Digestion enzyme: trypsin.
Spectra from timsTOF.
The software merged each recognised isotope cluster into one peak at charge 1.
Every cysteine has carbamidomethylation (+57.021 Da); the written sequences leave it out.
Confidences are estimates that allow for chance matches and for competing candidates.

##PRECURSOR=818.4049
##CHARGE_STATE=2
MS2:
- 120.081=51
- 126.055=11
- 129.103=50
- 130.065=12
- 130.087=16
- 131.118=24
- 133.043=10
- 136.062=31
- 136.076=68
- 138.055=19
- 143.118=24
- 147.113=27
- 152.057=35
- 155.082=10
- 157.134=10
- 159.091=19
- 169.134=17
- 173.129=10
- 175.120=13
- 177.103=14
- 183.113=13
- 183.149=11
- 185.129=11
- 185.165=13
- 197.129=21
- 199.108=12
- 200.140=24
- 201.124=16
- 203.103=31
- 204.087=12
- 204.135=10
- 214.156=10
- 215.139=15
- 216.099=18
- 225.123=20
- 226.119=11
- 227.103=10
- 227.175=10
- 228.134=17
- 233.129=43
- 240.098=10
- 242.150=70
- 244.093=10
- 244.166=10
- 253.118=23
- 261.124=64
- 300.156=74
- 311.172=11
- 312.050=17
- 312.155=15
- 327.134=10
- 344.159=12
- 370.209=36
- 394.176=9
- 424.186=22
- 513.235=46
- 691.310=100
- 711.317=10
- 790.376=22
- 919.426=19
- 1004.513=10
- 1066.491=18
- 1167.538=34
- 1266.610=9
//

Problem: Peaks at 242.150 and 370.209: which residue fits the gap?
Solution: Subtraction gives 128.059, which matches the residue mass of glutamine (Q) (128.059).

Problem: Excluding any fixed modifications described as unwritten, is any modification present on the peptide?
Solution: No modifications to list.

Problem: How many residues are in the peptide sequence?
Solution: It contains 14 residues.

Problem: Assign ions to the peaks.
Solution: 147.113 y1, 204.135 y2, 691.310 y6, 790.376 y7, 919.426 y8, 1066.491 y9, 1167.538 y10, 1266.610 y11, 242.150 b2, 370.209 b3, 129.103 y1-18, 130.087 y1-17, 225.123 b2-17, 214.156 a2, 120.081 immonium F, 133.043 immonium C(cam)

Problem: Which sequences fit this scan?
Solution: LQQVTFEVPTCEGK (prob. 99%)

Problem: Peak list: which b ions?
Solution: b2 and b3.